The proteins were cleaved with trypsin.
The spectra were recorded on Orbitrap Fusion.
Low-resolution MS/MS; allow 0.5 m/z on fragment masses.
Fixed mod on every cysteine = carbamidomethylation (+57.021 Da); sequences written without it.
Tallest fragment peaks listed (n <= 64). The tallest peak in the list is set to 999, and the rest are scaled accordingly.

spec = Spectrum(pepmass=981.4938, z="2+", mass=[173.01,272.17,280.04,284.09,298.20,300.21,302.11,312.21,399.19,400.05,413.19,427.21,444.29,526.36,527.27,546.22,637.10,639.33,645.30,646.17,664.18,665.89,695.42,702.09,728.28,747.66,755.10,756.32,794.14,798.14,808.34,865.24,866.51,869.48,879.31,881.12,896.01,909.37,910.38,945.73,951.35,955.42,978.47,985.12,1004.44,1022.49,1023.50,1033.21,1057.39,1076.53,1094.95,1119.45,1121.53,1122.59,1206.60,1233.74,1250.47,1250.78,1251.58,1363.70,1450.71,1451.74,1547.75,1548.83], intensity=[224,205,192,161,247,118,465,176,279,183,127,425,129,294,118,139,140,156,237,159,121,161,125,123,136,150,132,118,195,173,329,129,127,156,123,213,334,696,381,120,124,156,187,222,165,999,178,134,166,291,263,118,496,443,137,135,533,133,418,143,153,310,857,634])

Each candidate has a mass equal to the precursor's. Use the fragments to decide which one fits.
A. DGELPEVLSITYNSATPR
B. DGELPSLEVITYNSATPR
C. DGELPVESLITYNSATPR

B, sequence DGELPSLEVITYNSATPR. Looking at matched b and y ions, we get 10 for A, 13 for B and 10 for C.

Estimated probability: 99%
Marked peaks:
ion	m/z
b(2)	173.01
y(2)	272.17
b(3)-H2O	284.09
b(3)	302.11
y(4)-NH3	427.21
y(4)	444.29
y(6)	645.30
y(7)	808.34
y(8)	909.37
y(8) 13C	910.38
y(9)-H2O	1004.44
y(9)	1022.49
y(9) 13C	1023.50
y(10)	1121.53
y(10) 13C	1122.59
y(11)	1250.47
y(12)	1363.70
y(13)	1450.71
y(14)	1547.75
y(14) 13C	1548.83